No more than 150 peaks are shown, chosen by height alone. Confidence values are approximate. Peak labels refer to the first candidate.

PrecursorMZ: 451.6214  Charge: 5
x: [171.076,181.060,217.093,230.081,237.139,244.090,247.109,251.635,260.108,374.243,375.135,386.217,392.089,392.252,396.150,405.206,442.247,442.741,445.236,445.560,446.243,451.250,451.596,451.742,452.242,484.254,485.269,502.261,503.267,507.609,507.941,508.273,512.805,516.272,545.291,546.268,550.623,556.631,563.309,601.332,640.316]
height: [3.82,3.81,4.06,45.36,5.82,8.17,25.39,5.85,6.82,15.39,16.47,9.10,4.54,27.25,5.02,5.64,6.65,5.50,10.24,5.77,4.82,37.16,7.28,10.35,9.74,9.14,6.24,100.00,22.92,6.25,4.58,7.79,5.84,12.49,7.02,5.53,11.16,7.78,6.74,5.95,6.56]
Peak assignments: 405.206 y3, 502.261 y4, 251.635 y4^2, 601.332 y5, 556.631 y14^3, 260.108 b2, 375.135 b3, 484.254 y4-H2O, 396.150 int. EEH, 503.267 y4 M+1
Peptide: MQDPDEEHLKKSSQVPRTE
Certainty: 90%
Modified residues: none
Mass error: +0.5 ppm
Explained intensity: 36%
Backbone bonds with an ion: 6 of 18
Protein match: PDZ and LIM domain protein 7 (PDLIM7, Q9NR12)
Protein positions: 179-197
Protein's organism: Homo sapiens
Precursor neutral mass: 2253.071 Da

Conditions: Sample organism: Homo sapiens. Experimental condition: material: blood serum; clinical group: healthy; extract: endogenous peptides (below 10 kDa ultrafiltrate, C18 desalted). Protease: none. Mass spectrometer used: Q Exactive HF.